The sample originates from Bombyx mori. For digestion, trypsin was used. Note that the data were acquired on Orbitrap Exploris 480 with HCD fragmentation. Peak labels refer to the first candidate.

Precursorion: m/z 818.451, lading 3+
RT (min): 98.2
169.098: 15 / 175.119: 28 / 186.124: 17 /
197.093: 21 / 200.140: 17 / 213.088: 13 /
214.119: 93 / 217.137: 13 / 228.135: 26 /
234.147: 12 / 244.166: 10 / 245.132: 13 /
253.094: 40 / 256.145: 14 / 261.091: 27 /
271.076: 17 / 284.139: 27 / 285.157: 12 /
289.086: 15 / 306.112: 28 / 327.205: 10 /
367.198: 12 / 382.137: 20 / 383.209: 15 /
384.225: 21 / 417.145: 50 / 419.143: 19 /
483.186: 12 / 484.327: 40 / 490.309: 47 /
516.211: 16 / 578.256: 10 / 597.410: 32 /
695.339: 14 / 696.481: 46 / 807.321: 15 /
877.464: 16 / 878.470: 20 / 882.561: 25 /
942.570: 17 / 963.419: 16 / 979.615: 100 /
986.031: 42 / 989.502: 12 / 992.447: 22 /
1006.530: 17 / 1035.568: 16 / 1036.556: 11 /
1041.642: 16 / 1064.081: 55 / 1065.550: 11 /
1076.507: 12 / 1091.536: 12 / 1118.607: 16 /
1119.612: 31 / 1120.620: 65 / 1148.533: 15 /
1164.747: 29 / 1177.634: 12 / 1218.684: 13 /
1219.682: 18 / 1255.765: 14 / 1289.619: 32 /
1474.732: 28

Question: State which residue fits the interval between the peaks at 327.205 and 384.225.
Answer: The residue mass of glycine (G) is 57.021, which matches the gap of 57.020.

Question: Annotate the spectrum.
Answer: 175.119 is y1, 186.124 is a2, 197.093 is b2-NH3, 200.140 is internal-NL-CO, 214.119 is b2, 228.135 is internal-NL, 256.145 is internal-PW-CO, 284.139 is internal-PW, 285.157 is internal-NLG, 327.205 is b3, 367.198 is b4-NH3, 383.209 is internal-PWV, 384.225 is b4, 484.327 is y4, 490.309 is y8²⁺, 516.211 is internal-RDEN[+0.9840], 597.410 is y5, 696.481 is y6, 882.561 is y7, 979.615 is y8, 986.031 is y17²⁺, 1035.568 is y18²⁺, 1064.081 is y19²⁺, 1120.620 is y20²⁺, 1177.634 is y21²⁺, 1289.619 is b12, 1474.732 is b14

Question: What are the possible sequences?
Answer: VNLGVGAYRDEN[+0.9840]GKPWVLPIVR
Reliability: probable, 95%

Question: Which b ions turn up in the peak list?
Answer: b2, b3, b4, b12 and b14.

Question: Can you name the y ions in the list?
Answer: y1, y4, y5, y6, y7, y8, y17, y18, y19, y20 and y21.